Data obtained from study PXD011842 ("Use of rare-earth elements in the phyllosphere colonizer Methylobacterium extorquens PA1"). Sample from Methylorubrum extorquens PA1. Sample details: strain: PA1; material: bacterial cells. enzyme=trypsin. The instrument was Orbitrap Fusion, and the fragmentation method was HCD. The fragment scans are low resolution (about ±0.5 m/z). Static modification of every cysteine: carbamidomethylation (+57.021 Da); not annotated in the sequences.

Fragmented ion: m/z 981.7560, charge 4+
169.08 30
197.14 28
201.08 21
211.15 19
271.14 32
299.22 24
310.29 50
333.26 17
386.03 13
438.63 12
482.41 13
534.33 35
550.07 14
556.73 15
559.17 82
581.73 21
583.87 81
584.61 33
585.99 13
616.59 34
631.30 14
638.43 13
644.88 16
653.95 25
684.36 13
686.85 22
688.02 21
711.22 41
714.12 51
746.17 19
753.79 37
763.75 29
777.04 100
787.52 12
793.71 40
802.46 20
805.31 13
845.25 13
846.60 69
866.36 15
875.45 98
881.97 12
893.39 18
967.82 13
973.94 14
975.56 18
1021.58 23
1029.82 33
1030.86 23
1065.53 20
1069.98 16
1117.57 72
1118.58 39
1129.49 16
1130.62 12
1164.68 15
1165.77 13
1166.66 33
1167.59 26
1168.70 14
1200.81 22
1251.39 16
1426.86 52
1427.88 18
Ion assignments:
y3 +SAR: 333.26
y9(2+): 482.41
y11 +PG: 1117.57
y14 +PVL: 1426.86
y14(2+): 714.12
y15(2+) +V: 763.75
b7: 805.31
b9(2+) +YV: 534.33
b10 +V: 1166.66
b10(2+): 583.87
b15(2+): 846.60
b19(2+): 1029.82
b19(3+): 686.85
b20(2+) +A: 1065.53
b21(2+) +Q: 1129.49
b22(2+) +A: 1164.68
b22(3+): 777.04
b7-H2O: 787.52
y11 iso1: 1118.58
b10 iso1: 1167.59
y14 iso1: 1427.88
Best hit: LHGCTVHYVVPELDAGPIVAQAAVPVLPGDDADTLSAR
Confidence: 0.90
Modified residues: only the fixed ones | Elemental formula: C173H275N47O55S | Monoisotopic mass: 3922.9887 Da | Precursor mass error: +1.6 ppm | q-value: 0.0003 | Source protein: Phosphoribosylglycinamide formyltransferase (purN, A0AAX3WKT7) | Protein's organism: Methylorubrum extorquens | Precursor neutral mass: 3922.995 Da | Order not fixed by the main ion series: L1-H7, Y8-V9, P11-A15, G16-V19, P25-L27, P28-G29, D30-L35, S36-R38